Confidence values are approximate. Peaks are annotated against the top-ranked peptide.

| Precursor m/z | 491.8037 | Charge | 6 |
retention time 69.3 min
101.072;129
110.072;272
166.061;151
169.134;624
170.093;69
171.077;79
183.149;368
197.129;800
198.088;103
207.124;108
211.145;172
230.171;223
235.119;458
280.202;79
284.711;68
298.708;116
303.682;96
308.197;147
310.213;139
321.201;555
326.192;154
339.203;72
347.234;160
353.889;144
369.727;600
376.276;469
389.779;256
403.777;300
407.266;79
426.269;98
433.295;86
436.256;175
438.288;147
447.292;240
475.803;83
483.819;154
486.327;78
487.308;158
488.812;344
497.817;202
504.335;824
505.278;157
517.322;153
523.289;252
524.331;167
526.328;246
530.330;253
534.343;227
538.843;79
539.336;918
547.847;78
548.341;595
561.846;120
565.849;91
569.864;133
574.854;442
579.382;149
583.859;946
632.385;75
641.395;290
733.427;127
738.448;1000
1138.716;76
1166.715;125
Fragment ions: y1 +K(tmt) = 376.28, y2 +Q = 504.34, y3 +H = 641.40, y3^2+ = 321.20, y4 +P = 738.45, y4^2+ = 369.73, y5^2+ +I = 426.27, y6^2+ +V = 475.80, y7^2+ +P = 524.33, b3^2+ +(tmt)-RPI = 298.71, b4^2+ +P = 347.23, b5^2+ +I = 403.78, b6^2+ +S = 447.29, b7^2+ +T = 497.82, b8^2+ +T = 548.34, b9 +A = 1166.72, b9^2+ = 583.86, b10^2+ +P = 632.39, y2-18 = 486.33, y2-17 = 487.31, b3-17 = 579.38, b6-18^2+ = 438.29, b7-18^2+ = 488.81, b8-18^2+ = 539.34, b9-18^2+ = 574.85, a9 = 1138.72, internal PV-28 = 169.13, internal PI-28 = 183.15, internal PV = 197.13, internal PH-28 = 207.12, internal PI = 211.15, internal PH = 235.12, internal PIP = 308.20, internal LPV = 310.21, internal PIQ = 339.20, internal PLPV = 407.27, internal PPIQ = 436.26, internal PPIQS = 523.29, Q immonium = 101.07, H immonium = 110.07, tag ion = 230.17
ID: (tmt)-RPIPISTTAPPIQSPLPVIPHQK(tmt)
Match confidence: very high
Also possible: none
Calculated mass: 2944.7632 Da | Mass error: +5.2 ppm | Share of listed intensity explained: 81% | Bonds covered: 15 of 22 | Species: Mus musculus | Observed mass: 2944.779 Da

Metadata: The sample was prepared from Mus musculus. Conditions of this sample: material: skeletal muscle. Proteolysis was carried out with trypsin. What were the spectra measured on? Q Exactive HF.